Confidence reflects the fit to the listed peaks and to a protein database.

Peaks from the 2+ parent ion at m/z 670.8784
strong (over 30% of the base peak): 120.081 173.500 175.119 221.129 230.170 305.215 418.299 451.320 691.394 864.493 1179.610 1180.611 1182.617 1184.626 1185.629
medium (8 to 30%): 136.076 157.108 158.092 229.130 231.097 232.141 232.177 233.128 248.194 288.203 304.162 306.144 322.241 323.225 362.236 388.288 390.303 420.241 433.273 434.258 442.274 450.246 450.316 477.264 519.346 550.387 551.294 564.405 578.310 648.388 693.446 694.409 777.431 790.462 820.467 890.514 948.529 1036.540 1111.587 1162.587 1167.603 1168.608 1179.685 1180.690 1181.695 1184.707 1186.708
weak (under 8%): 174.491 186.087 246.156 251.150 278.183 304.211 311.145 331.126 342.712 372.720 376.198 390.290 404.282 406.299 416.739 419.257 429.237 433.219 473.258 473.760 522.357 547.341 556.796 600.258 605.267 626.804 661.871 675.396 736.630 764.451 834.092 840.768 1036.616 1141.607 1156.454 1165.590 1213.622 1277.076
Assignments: Imm-F = 120.081; y1-H2O+ = 157.108; y1-NH3+ = 158.092; y1+ = 175.119; tag ion = 305.215; b1+ = 362.236; y3-NH3+ = 433.219; y3+ = 450.246; b2+ = 477.264; y4+ = 551.294; b3+ = 578.310; precursor-H2O++ = 661.871; b4+ = 691.394; b5+ = 790.462; y7+ = 864.493
ID: [+304.2071]-GDTLVTQFR
ID confidence: very high
PTMs: a TMTpro tag on the N-terminus | Elemental formula: C53[13C]7H98N14[15N]2O18 | Mass error: +0.1 ppm | Bonds covered: 7 of 8 | Neutral mass: 1339.742 Da | Order not fixed by the main ion series: Q7-F8

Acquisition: Sample from Rattus norvegicus. Sample details: material: whole brain. The protease used was trypsin. Instrument: Orbitrap Fusion (fragmentation by HCD).